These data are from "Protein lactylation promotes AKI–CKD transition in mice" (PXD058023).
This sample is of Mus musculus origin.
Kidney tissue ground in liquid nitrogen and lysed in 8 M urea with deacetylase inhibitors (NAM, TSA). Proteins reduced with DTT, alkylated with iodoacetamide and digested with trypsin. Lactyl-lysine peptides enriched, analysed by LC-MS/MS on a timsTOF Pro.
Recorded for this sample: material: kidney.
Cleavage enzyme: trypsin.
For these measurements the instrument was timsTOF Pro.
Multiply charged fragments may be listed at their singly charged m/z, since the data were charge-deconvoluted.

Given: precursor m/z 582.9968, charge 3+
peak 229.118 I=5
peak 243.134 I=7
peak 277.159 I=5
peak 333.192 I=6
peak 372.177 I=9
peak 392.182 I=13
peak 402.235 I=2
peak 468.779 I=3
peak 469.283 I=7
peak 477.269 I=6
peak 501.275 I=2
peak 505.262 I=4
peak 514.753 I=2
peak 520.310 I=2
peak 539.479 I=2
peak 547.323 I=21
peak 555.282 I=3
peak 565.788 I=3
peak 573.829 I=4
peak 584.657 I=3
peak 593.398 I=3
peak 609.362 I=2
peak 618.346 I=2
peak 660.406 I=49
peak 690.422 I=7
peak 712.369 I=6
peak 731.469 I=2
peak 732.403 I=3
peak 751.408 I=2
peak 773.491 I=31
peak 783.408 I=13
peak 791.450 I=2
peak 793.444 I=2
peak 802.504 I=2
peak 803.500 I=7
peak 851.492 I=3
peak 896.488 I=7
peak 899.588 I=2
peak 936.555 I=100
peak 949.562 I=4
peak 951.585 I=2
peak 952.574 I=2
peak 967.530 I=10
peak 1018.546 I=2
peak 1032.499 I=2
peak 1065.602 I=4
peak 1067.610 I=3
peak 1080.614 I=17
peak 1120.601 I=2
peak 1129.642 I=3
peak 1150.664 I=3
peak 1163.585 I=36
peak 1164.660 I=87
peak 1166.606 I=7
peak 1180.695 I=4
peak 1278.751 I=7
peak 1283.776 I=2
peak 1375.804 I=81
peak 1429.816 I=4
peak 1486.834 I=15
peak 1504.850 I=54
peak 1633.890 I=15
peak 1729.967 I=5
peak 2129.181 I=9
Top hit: LEEPVVLALAEK(hib)HGR
Confidence in the match: 90%
Close rivals: n/a
Chemical formula: C78H131N21O24; Monoisotopic mass: 1745.9676 Da; Error: +0.6 ppm; Backbone bonds with an ion: 10 of 14; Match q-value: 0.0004; Source protein: Aldo-keto reductase family 1 member A1 (Akr1a1, Q9JII6); Location: 229-243; Protein's organism: Mus musculus; Neutral mass: 1745.969 Da; Specificity: one end was not made by the enzyme; Order taken from the database: K12-R15
Fragment annotation: 243.134 [b2], 372.177 [b3], 593.398 [int PVVLAL], 712.369 [y5], 783.408 [y6], 851.492 [b8], 896.488 [y7], 967.530 [y8], 1080.614 [y9], 1164.660 [b11], 1278.751 [y11], 1375.804 [y12], 1486.834 [y13-H2O], 1504.850 [y13], 1633.890 [y14]